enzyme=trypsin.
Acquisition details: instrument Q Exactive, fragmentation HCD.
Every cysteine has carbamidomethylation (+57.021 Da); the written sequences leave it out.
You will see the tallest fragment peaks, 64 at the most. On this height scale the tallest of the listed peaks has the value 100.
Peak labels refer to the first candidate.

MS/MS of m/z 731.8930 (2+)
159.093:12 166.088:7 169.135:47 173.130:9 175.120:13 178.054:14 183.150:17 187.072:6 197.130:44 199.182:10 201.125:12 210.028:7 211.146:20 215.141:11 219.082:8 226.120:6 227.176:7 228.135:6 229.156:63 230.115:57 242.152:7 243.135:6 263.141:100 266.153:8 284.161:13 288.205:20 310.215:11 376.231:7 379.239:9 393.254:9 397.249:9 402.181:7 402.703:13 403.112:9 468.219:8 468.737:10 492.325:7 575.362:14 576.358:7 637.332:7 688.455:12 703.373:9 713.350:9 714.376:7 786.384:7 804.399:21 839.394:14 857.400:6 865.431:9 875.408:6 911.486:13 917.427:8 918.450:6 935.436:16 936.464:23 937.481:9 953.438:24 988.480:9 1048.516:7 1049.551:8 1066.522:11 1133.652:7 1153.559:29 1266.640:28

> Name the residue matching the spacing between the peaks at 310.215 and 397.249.
It works out to 87.034, which fits serine (S) (residue mass 87.032).

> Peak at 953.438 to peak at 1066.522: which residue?
The difference is 113.084, which corresponds to leucine or isoleucine (L/I), residue mass 113.084.

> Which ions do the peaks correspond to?
169.135 = a2, 197.130 = b2, 1153.559 = y10, 1266.640 = y11, 953.438 = y8, 288.205 = y2, 935.436 = y8-H2O, 839.394 = y7, 175.120 = y1, 1066.522 = y9, 310.215 = b3, 379.239 = b4-H2O, 397.249 = b4, 468.219 = y8-H2O 2+, 492.325 = b5-H2O, 637.332 = y5, 1048.516 = y9-H2O

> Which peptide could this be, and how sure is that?
PVLSINSDFSDLR (confidence 90%)

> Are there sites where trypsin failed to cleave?
Count: 0.